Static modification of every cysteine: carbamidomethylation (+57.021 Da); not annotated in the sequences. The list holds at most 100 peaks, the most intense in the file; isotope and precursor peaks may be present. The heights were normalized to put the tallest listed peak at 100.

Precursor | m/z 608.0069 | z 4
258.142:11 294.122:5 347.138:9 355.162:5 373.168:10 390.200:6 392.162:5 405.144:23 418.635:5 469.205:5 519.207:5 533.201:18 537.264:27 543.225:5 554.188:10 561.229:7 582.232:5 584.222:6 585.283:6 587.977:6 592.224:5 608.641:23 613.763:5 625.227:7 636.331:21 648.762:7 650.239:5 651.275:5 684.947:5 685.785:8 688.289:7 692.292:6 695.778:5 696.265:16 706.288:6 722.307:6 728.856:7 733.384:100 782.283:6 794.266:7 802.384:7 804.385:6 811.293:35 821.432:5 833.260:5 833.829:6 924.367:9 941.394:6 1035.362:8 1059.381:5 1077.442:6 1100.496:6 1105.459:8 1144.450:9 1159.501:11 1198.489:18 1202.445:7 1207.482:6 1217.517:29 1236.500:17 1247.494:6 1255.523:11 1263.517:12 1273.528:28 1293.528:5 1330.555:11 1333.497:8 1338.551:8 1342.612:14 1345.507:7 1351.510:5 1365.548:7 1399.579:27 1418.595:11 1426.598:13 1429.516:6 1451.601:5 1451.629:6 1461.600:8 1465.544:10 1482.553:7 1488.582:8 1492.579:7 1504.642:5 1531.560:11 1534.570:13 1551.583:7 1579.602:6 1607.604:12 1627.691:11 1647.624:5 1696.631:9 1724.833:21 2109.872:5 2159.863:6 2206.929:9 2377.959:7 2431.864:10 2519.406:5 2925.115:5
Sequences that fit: no peptide assigned

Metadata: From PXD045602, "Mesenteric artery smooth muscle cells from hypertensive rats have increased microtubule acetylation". The sample derives from Rattus norvegicus. Experimental condition: material: mesenteric artery; extract: anti-acetylated tubulin immunoprecipitation, trypsin and Glu-C digest. Digestion enzyme: trypsin. Run on timsTOF Pro. Where isotope peaks gave a fragment's charge, it was converted to its singly charged m/z.